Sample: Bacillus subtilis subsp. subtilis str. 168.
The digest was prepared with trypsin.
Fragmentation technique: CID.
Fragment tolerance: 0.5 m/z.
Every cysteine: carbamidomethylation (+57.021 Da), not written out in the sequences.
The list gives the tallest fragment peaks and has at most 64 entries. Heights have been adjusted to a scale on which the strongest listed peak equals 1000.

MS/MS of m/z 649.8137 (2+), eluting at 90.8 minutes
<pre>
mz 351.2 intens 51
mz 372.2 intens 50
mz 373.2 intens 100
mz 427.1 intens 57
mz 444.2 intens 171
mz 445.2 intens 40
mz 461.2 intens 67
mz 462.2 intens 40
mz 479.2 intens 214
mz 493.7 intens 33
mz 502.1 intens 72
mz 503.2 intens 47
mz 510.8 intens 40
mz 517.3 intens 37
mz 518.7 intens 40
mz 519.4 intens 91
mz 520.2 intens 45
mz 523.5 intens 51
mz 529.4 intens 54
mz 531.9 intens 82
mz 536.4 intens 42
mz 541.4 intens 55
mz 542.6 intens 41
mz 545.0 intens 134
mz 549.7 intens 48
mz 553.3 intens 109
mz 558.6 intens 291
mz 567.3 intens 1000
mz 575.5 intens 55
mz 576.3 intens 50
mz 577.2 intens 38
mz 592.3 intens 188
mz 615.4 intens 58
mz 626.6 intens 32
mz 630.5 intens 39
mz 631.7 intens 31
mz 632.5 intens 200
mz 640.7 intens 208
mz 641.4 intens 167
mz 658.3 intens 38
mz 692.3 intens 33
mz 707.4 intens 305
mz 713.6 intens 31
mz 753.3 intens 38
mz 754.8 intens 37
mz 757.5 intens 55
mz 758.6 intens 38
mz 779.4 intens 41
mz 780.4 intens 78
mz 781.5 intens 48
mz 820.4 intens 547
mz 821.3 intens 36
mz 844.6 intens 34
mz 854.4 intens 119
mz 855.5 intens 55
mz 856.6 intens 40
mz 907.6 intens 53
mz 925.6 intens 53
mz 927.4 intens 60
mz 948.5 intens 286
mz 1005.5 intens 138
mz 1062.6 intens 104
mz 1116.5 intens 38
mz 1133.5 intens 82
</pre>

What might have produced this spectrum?
KQDFGMIQNAF - very strong

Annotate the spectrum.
{"351.2": "y3", "372.2": "b3", "461.2": "y4-H2O", "479.2": "y4", "519.4": "b4", "531.9": "b9++", "567.3": "b10++", "592.3": "y5", "640.7": "prec-H2O++", "707.4": "b6", "780.4": "y7", "781.5": "y7 iso1", "820.4": "b7", "821.3": "b7 iso1", "927.4": "y8", "948.5": "b8", "1062.6": "b9", "1116.5": "b10-NH3", "1133.5": "b10"}

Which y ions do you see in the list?
y3, y4, y5, y7 and y8.